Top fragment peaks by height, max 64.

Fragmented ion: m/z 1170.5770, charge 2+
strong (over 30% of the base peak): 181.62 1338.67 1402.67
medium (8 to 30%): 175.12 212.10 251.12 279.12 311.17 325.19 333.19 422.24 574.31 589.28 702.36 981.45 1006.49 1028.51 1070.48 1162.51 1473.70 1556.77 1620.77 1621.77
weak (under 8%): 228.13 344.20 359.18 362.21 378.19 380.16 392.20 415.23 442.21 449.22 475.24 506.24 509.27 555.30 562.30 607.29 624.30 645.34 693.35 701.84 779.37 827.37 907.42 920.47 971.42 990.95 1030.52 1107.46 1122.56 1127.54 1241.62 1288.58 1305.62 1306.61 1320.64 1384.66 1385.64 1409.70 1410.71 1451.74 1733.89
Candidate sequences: {"FMVQTIFAPPNISDM(+15.99)EAVWK": "near certain, 99%"}
Error: +2.7 ppm | Share of listed intensity explained: 67% | Protein's organism: Cricetulus griseus | Measured neutral mass: 2339.139 Da | Order not shown by the fragments: F1-M2, P10-I12, S13-D14, M15-V18, W19-K20
Annotated peaks:
y12: 1402.67
y12-64: 1338.67
b2: 279.12
y14 iso1: 1621.77
y14: 1620.77
y13: 1473.70
b5-18: 589.28
y14-64: 1556.77
b6-18: 702.36
internal PNI: 325.19
internal PPNI: 422.24
y2: 333.19
y8: 981.45
a2: 251.12
internal PN: 212.10
y12^2: 701.84
b5: 607.29
y13-64 iso1: 1410.71
internal PPNIS: 509.27
internal TIF-18: 344.20
internal VQ: 228.13
y13-64: 1409.70
y12-18: 1384.66
b4: 506.24
b3: 378.19
b8-18: 920.47
y11-64: 1241.62
y6: 779.37
y9-64: 1030.52
internal PPNISD: 624.30
internal MVQ: 359.18
y3-17: 415.23
y11: 1305.62
internal TIF: 362.21
y11-17: 1288.58
y12-17: 1385.64

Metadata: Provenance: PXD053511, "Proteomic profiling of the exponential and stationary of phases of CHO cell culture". The sample was prepared from Cricetulus griseus. Proteolysis: trypsin. Spectra were recorded on Orbitrap Eclipse using HCD fragmentation.